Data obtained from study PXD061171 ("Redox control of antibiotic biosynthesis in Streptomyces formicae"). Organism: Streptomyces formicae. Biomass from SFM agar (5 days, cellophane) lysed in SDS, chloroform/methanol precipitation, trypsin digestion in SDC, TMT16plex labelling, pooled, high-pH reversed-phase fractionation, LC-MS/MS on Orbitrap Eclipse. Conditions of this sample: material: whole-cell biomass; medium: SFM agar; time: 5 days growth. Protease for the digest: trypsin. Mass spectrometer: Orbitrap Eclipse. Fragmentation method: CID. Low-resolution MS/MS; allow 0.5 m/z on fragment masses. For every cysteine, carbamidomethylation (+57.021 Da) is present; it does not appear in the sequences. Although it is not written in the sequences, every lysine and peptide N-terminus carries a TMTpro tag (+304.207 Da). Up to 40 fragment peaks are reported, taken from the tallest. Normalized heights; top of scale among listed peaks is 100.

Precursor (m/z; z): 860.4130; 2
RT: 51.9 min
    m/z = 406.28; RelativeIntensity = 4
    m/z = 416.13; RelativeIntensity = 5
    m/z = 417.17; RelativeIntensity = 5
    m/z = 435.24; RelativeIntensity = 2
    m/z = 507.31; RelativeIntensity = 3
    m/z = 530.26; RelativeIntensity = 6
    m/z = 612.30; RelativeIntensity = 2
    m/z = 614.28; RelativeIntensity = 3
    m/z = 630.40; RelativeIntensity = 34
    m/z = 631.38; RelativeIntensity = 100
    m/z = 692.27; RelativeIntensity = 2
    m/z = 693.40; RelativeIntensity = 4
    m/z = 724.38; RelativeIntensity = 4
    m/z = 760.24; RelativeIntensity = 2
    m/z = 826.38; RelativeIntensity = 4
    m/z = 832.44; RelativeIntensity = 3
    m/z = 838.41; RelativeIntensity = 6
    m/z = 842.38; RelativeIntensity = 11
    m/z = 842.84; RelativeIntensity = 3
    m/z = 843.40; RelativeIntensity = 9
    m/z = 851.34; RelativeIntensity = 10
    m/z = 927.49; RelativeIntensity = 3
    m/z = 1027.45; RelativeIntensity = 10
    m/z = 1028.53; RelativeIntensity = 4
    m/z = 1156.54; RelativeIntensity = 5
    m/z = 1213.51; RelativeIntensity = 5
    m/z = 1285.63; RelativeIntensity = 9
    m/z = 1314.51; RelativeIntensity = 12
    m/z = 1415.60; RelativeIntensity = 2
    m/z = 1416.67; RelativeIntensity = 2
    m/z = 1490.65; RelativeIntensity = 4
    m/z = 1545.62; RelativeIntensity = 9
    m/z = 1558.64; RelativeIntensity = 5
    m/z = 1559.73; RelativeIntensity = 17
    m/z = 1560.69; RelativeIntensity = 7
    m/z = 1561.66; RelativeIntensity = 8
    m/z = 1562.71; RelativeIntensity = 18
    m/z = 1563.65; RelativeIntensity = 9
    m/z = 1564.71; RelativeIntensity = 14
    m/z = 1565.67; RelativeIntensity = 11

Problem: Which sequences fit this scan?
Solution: TTGESFTGAEMER
Confidence: very strong

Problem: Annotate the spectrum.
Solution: 406.28 = b1; 435.24 = y3; 507.31 = b2; 692.27 = y6; 693.40 = b4; 851.34 = p-18^2+; 927.49 = b6; 1027.45 = y9; 1028.53 = b7; 1213.51 = y11; 1285.63 = b10; 1314.51 = y12; 1416.67 = b11; 1545.62 = b12